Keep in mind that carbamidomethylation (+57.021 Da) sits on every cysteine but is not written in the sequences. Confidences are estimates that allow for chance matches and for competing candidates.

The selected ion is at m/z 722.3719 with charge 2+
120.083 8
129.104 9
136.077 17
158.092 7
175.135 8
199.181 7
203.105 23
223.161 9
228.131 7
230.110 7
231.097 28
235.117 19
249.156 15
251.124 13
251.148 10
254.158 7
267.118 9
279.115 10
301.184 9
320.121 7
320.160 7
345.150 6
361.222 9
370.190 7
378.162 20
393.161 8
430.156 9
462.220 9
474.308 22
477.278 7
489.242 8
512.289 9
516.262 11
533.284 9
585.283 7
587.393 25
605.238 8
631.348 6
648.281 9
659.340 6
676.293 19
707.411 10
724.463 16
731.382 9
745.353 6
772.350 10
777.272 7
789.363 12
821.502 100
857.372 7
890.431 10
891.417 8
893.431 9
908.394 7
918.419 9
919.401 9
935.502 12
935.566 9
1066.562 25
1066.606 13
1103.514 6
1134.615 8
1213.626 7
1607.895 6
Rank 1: TEFMNPHLISVR
Chance of being right: 99%
Formula: C64H102N18O18S; Calculated mass: 1442.7340 Da; Matched intensity: 39%; Cleavages seen: 6 of 11; Protein: Intraflagellar transport protein 172 homolog (Ift172, Q6VH22); Order not shown by the fragments: T1-E2, M4-N5, P6-H7, S10-R12
Ions assigned: 120.08 -> Imm-F | 158.09 -> y1-NH3 | 203.11 -> a2 | 231.10 -> b2 | 361.22 -> y3 | 378.16 -> b3 | 393.16 -> FMN internal | 474.31 -> y4 | 587.39 -> y5 | 605.24 -> b5-H2O | 707.41 -> y6-NH3 | 821.50 -> y7 | 857.37 -> b7 | 1066.56 -> y9

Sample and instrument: Organism(s): Mus musculus. The study seeks interaction partners of the testis serine protease PRSS37. GFP immunoprecipitations from testis lysates of PRSS37-EGFP knock-in heterozygous mice (three) were compared with those from pAcr-EGFP transgenic mice (three), which served as negative controls for nonspecific binding to anti-GFP beads. Recorded for this sample: material: testis; genotype: PRSS37-EGFP knock-in heterozygous; extract: anti-GFP immunoprecipitation. The sample was digested using trypsin. Mass spectrometer used: TripleTOF 5600.